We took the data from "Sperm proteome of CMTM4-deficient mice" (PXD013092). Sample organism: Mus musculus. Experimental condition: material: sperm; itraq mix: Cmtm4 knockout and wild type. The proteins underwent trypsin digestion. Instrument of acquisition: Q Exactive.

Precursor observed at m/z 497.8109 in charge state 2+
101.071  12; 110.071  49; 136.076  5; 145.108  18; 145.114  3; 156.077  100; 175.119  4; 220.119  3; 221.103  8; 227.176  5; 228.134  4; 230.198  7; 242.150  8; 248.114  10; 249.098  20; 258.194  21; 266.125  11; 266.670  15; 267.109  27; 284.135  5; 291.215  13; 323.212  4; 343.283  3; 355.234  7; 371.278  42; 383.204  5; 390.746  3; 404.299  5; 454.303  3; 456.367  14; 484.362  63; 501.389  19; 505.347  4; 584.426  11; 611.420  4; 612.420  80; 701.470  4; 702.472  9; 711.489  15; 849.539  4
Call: (itraq4)-LLLQVQH [confident]
PTMs: an iTRAQ 4-plex tag on the N-terminus | Formula: C43[13C]3H79N12[15N]O11 | Share of listed intensity explained: 79% | Bond coverage: 6 of 6 | Neutral mass: 993.607 Da
Assigned peaks: 101.071 immonium Q, 110.071 immonium H, 145.108 cleaved tag, 156.077 y1, 227.176 int LL, 228.134 int QV, 230.198 a1, 242.150 int LQ, 258.194 b1, 266.125 y2-H2O, 267.109 y2-NH3, 284.135 y2, 343.283 a2, 355.234 int LLQ, 371.278 b2, 383.204 y3, 454.303 int LLQV, 456.367 a3, 484.362 b3, 584.426 a4, 612.420 b4, 711.489 b5